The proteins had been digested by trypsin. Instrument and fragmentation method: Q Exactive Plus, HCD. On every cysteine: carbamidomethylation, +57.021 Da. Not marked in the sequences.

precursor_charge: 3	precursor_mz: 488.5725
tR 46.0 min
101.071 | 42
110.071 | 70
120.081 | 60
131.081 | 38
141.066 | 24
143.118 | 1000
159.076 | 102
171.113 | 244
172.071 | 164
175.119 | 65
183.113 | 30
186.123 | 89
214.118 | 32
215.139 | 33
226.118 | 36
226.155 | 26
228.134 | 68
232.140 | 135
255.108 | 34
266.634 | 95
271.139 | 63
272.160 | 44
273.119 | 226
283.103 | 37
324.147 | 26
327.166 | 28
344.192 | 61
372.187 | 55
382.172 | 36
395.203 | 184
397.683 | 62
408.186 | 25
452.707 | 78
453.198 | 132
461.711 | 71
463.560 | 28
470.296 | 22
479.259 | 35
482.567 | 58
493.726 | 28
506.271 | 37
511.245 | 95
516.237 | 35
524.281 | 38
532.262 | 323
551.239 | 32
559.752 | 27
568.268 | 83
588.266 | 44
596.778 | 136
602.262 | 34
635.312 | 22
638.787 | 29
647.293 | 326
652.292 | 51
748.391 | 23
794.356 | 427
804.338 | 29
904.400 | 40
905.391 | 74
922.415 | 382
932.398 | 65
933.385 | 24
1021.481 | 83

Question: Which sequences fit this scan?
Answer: GLTGNVQFDHYGR - near certain

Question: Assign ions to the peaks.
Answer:
- immonium Q, 101.071
- immonium H, 110.071
- immonium F, 120.081
- int TG-CO, 131.081
- int TG-H2O, 141.066
- a2, 143.118
- int TG, 159.076
- b2, 171.113
- int GN, 172.071
- y1, 175.119
- int NV-CO, 186.123
- int NV, 214.118
- int LT, 215.139
- int VQ, 228.134
- y2, 232.140
- int TGN-H2O, 255.108
- y4 2+, 266.634
- int GNV, 271.139
- b3, 272.160
- int TGN, 273.119
- y5 2+, 324.147
- int TGNV, 372.187
- y3, 395.203
- y6 2+, 397.683
- y7-H2O 2+, 452.707
- y7-NH3 2+, 453.198
- y7 2+, 461.711
- precursor-H2O 3+, 482.567
- y8 2+, 511.245
- b6-H2O, 524.281
- y4, 532.262
- y9-NH3 2+, 559.752
- y9 2+, 568.268
- y10-NH3 2+, 588.266
- y10 2+, 596.778
- y11-NH3 2+, 638.787
- y5, 647.293
- y6, 794.356
- y7-H2O, 904.400
- y7-NH3, 905.391
- y7, 922.415
- y8, 1021.481

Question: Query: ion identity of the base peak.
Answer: The peak at m/z 143.118 belongs to a2, i.e. the first 2 residues (GL), charge 1+, minus CO.

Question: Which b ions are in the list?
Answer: b2 and b3.

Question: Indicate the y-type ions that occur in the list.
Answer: y1, y2, y3, y4, y5, y6, y7, y8, y9 and y10.